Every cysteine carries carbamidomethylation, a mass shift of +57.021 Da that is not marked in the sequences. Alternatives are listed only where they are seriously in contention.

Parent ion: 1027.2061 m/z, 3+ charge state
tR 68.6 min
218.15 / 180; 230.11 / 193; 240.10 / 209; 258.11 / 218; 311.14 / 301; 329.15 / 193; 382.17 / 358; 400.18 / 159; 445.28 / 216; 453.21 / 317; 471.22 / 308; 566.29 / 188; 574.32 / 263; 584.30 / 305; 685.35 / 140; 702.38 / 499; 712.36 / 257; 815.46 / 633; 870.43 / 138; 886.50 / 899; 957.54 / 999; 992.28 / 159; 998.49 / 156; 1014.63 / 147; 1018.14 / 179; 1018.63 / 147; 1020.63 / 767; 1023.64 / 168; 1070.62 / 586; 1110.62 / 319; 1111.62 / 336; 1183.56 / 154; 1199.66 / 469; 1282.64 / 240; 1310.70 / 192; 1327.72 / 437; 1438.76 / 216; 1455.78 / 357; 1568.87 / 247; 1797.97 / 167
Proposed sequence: EQAAALQSAQGQVTQLQQELAALQENLAK
ID confidence: confident
Runners-up: none found
Theoretical neutral mass: 3078.5946 Da | From protein: DNA ligase (lig, P73196) | Location: 319-347 | Organism: Synechocystis sp. | Observed mass: 3078.596 Da | Order taken from the database: E1-Q2, S8-A9, G11-Q12, T14-Q15, N26-L27, A28-K29
Assigned peaks: y2+ = 218.15, a2+ = 230.11, b2-H2O+ = 240.10, b2+ = 258.11, b3-H2O+ = 311.14, b3+ = 329.15, b4-H2O+ = 382.17, b4+ = 400.18, y4+ = 445.28, b5-H2O+ = 453.21, b5+ = 471.22, b6-H2O+ = 566.29, y5+ = 574.32, b6+ = 584.30, y6-NH3+ = 685.35, y6+ = 702.38, b7+ = 712.36, y7+ = 815.46, b9+ = 870.43, y8+ = 886.50, y9+ = 957.54, b10+ = 998.49, y10+ = 1070.62, b12+ = 1183.56, y11+ = 1199.66, b13+ = 1282.64, y12-NH3+ = 1310.70, y12+ = 1327.72, y13-NH3+ = 1438.76, y13+ = 1455.78, y14+ = 1568.87, y16+ = 1797.97

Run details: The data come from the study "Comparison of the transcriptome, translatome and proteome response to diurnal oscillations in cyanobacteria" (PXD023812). Organism(s): Synechocystis sp. PCC 6803 substr. GT-I. The sample: strain: PCC 6803 substrain GT-I; material: cells; medium: BG-11; setting: turbidostat photobioreactor, artificial day-night light regime, 7% CO2. The proteins underwent trypsin digestion. Acquisition details: instrument Q Exactive HF, fragmentation HCD.